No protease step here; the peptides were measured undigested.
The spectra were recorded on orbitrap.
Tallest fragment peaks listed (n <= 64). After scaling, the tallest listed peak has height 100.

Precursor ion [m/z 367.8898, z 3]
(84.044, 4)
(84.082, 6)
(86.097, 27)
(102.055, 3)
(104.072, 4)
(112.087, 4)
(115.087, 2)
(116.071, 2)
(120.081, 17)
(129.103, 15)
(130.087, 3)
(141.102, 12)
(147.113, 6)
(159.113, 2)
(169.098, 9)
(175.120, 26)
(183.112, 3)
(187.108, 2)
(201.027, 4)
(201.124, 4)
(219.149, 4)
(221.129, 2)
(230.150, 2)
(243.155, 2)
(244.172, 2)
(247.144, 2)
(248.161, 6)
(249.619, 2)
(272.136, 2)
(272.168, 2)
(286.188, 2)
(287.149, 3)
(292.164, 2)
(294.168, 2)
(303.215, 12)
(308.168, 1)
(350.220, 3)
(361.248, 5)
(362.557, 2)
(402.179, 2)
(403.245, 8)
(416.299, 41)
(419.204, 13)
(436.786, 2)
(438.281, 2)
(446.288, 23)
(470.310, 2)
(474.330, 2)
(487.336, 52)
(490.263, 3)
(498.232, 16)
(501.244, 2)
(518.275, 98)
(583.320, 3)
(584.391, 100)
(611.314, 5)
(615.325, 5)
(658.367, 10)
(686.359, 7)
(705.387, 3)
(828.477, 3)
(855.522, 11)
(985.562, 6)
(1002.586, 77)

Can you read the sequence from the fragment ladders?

The precursor is at m/z 367.8898, its charge is 3+, and its neutral mass is 1100.648 Da.

y series | from C-terminus | start H2O + H+ (19.018):
y1 175.120: +156.102 = R
y2 303.215: +128.095 = K
y3 416.299: +113.084 = L/I
y4 487.336: +71.037 = A
y5 584.391: +97.055 = P
y7 855.522: +271.131 = a gap, perhaps D + R
y8 1002.586: +147.064 = F
How far from the last y ion to MH+? 99.07 = V

Starting from a proton (1.007), the b series reads from the N-terminus:
b2 247.144: +246.137 = a gap, perhaps F + V
b3 403.245: +156.101 = R
b4 518.275: +115.030 = D
b5 615.325: +97.050 = P
b6 686.359: +71.034 = A
Going from the last b ion to the whole peptide (MH+ minus water): 397.29 = an unresolved gap

The matched peptide is VFRDPALKR, calculated mass 1100.645 Da. These steps cannot tell L from I.

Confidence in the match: very high, 99%
Marked peaks:
Imm-K-NH3: 84.082
Imm-L/I: 86.097
Imm-R-NH3: 112.087
Imm-F: 120.081
internal-PA-CO: 141.102
internal-PA: 169.098
y1: 175.120
a2: 219.149
y4++: 244.172
b2: 247.144
internal-RD: 272.136
y2-NH3: 286.188
y2: 303.215
b5++: 308.168
b3: 403.245
y3: 416.299
internal-FRD: 419.204
y4-NH3: 470.310
y4: 487.336
b4-NH3: 501.244
b4: 518.275
y5: 584.391
b5: 615.325
a6: 658.367
b6: 686.359
y7: 855.522
y8-NH3: 985.562
y8: 1002.586